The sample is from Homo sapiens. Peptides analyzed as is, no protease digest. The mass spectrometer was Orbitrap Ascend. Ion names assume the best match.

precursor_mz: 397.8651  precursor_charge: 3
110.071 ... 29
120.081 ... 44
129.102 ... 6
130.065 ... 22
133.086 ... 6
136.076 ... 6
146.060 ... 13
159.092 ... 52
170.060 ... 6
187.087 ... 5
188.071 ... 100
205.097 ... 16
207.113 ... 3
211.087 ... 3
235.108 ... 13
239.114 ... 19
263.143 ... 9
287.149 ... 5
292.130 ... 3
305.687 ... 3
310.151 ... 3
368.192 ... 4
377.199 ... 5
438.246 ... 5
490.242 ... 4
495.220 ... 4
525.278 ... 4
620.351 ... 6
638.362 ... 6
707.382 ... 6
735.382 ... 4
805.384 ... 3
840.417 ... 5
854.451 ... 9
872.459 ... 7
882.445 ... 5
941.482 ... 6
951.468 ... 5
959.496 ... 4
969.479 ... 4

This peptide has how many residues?
10 amino acid residues.

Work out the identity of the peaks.
H immonium: 110.071
F immonium: 120.081
W immonium: 159.092
y1-H2O: 187.087
y1: 205.097
internal FS-CO: 207.113
internal FS: 235.108
b2: 239.114
y2: 292.130
b3: 310.151
b7-H2O++: 368.192
b7++: 377.199
b4: 438.246
b6-H2O: 620.351
b6: 638.362
b7-H2O: 735.382
y7: 882.445
b9-H2O: 969.479

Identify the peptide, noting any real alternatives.
HTAKISDFSW
P(correct): 98%

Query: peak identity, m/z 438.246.
At m/z 438.246: b4, corresponding to the first 4 residues (HTAK), charge 1+.